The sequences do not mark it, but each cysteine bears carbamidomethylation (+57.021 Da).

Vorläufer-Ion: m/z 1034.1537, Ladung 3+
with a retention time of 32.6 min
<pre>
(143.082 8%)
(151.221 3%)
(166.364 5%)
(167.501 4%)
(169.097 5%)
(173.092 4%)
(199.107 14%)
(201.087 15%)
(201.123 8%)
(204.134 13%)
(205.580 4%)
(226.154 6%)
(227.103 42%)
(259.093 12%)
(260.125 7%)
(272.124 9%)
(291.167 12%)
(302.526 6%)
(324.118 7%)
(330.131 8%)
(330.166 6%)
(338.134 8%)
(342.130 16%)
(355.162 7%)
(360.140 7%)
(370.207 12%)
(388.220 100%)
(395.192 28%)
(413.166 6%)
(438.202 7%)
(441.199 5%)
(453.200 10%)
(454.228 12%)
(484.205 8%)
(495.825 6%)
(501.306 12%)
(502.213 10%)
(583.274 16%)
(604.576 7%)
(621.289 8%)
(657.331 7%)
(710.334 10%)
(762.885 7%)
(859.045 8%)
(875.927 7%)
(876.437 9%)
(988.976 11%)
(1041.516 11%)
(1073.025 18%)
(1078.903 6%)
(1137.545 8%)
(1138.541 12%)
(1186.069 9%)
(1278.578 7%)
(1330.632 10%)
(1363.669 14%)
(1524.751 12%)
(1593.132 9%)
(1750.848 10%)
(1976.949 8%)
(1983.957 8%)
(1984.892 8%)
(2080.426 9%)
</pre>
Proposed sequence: AAEETVEPEPAPEPEPKEEPEDQALPSGK
Match confidence: near certain
Precursor error: -0.5 ppm; Matched intensity: 72%; Protein match: Paternally-expressed gene 3 protein (MMYC01_206218, A0A175VVU6); Protein's organism: Madurella mycetomatis
Assigned peaks: 204.134 (y2), 291.167 (y3), 388.220 (y4), 501.306 (y5), 1041.516 (y10), 1524.751 (y14), 762.885 (y14^2+), 1750.848 (y16), 875.927 (y16^2+), 1976.949 (y18), 988.976 (y18^2+), 1073.025 (y20^2+), 1137.545 (y21^2+), 1186.069 (y22^2+), 143.082 (b2), 272.124 (b3), 502.213 (b5), 370.207 (y4-H2O), 484.205 (b5-H2O), 583.274 (b6-H2O), 169.097 (internal PA), 173.092 (internal AE-CO), 199.107 (internal EP-CO), 201.087 (internal AE), 201.123 (internal TV), 226.154 (internal PK), 227.103 (internal EP), 259.093 (internal EE), 324.118 (internal PED-H2O), 330.131 (internal AEE), 330.166 (internal ETV), 342.130 (internal PED), 360.140 (internal EET), 395.192 (internal PEPA), 453.200 (internal EPEP), 621.289 (internal PEPAPE), 710.334 (internal PEPKEE)

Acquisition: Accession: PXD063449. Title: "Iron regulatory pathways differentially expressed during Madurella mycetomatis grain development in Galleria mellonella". Species sampled: Madurella mycetomatis. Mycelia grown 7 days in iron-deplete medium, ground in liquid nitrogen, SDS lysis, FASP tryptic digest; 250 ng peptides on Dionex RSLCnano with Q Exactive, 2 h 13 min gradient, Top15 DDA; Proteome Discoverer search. Sample details: strain: MM55; material: mycelia; treatment: iron limitation; time: 7 days; medium: iron-deplete yeast nitrogen base with glucose and glutamine, pH 6.5; extract: SDS lysate, FASP tryptic digest. Digest: trypsin. The spectra come from Q Exactive, and fragmentation was by HCD.